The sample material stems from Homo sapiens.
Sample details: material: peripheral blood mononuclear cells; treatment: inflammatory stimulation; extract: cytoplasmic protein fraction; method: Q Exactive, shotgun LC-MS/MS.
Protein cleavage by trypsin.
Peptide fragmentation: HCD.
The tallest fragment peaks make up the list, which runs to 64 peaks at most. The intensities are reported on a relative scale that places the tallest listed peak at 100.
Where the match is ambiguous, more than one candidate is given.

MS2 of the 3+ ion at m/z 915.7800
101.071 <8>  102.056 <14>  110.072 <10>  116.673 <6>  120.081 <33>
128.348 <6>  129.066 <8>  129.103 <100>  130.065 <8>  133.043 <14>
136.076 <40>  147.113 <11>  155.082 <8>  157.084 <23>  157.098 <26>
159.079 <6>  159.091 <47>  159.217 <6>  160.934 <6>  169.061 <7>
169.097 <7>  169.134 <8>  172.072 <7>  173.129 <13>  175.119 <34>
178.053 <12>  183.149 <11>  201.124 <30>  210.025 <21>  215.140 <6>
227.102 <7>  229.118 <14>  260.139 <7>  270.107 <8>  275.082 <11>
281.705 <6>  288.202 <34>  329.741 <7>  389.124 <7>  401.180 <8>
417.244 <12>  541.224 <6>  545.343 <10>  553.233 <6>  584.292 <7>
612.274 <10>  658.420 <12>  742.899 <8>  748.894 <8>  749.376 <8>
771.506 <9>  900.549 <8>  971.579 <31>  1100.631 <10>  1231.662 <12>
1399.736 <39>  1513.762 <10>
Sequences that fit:
1) GVEGTWVDIC[+57.0215]NN[+0.9840]PAMEAEILKEIR [weak]
2) GVEGTWVDIC[+57.0215]N[+0.9840]NPAMEAEILKEIR [very weak]
3) GVEGTWVDIC[+57.0215]NNPAMEAEILKEIR via the M+1 peak [very weak]
Observed mass: 2744.318 Da
Ion assignments for the first candidate:
mz,ion
102.06,imm E
129.10,a2
133.04,imm C(cam)
157.10,b2
159.09,imm W
169.10,int. PA
175.12,y1
201.12,int. VE-CO
229.12,int. VE
275.08,int. C[+57.0215]N
288.20,y2
401.18,int. WVD
417.24,y3
545.34,y4
612.27,b6-H2O
658.42,y5
748.89,y13-H2O^2+
749.38,y13-NH3^2+
771.51,y6
900.55,y7
971.58,y8
1100.63,y9
1231.66,y10
1399.74,y12